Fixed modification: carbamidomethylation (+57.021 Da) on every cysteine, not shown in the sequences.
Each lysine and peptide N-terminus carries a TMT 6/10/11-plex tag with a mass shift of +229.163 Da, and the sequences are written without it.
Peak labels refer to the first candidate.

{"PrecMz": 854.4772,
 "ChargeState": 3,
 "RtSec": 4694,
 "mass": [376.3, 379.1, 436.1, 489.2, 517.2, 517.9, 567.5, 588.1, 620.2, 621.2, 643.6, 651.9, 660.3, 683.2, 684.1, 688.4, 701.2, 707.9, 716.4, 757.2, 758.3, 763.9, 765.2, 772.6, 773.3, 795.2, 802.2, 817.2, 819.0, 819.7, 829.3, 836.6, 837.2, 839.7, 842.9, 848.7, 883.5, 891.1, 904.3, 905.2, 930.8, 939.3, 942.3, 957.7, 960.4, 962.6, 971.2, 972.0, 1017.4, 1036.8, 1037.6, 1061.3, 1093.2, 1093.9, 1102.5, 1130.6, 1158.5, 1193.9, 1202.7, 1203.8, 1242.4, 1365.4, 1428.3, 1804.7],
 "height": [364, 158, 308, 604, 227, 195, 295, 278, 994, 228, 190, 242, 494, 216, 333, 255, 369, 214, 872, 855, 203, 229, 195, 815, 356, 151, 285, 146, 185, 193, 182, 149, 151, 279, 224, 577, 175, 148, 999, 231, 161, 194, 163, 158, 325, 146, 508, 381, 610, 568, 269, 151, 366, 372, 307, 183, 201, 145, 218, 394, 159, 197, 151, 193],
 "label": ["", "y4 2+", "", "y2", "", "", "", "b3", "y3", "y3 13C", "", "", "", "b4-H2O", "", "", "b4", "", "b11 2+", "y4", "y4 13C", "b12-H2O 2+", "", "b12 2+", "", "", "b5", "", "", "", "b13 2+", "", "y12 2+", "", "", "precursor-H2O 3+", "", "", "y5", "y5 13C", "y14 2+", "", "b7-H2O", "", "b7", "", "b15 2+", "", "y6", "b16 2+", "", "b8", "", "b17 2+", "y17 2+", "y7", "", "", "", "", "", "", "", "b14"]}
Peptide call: QTEITSATQNQLLFHMLK (0.99)
PTMs: only the fixed ones | Elemental formula: C108[13C]8H191N27[15N]2O33S | Monoisotopic mass: 2560.4089 Da | Intensity explained: 59% | Bond coverage: 14 of 17 | Source protein: Kinesin-like protein KIF21A (Kif21a, Q9QXL2) | Protein's organism: Mus musculus | Precursor neutral mass: 2560.410 Da

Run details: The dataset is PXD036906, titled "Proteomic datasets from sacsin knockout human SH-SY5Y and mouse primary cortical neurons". Organism(s): Mus musculus. Proteins were subjected to digestion with trypsin. Fragmentation method: CID. MS2 resolution: low (0.5 m/z tolerance).